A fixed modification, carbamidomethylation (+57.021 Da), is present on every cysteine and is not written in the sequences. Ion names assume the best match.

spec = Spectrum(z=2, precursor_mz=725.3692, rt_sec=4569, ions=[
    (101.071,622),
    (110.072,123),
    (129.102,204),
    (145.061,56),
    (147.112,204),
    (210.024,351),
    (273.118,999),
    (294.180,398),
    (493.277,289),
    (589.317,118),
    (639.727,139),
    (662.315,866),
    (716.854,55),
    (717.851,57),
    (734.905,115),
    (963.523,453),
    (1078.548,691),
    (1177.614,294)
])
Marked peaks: [(147.11, "y1 +K"), (294.18, "y2 +F"), (493.28, "y4 +AQ"), (963.52, "y9"), (1078.55, "y10 +D"), (1177.61, "y11 +V"), (589.32, "y11++"), (145.06, "b2 +SG"), (273.12, "b3 +Q"), (129.10, "y1-H2O"), (716.85, "precursor-NH3++"), (101.07, "imm(Q)")]
Candidate sequences:
* SGQVDGGKLDAQFK - high
Mods: none
Elemental formula: C62H100N18O22
Protein match: ATPase (PP_0919, Q88PD1)
Neutral mass: 1448.724 Da

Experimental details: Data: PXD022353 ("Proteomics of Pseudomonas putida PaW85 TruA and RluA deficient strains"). Source organism: Pseudomonas putida KT2440. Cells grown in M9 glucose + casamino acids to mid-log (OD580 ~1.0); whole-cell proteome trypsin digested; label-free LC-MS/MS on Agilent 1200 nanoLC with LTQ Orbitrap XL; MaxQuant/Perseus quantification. The sample: strain: PaW85 (KT2440 isogenic); material: whole cells; genotype: rluA deletion; medium: M9 glucose + casamino acids; time: mid-log phase. Protease used: trypsin. The measurements were made on LTQ Orbitrap XL.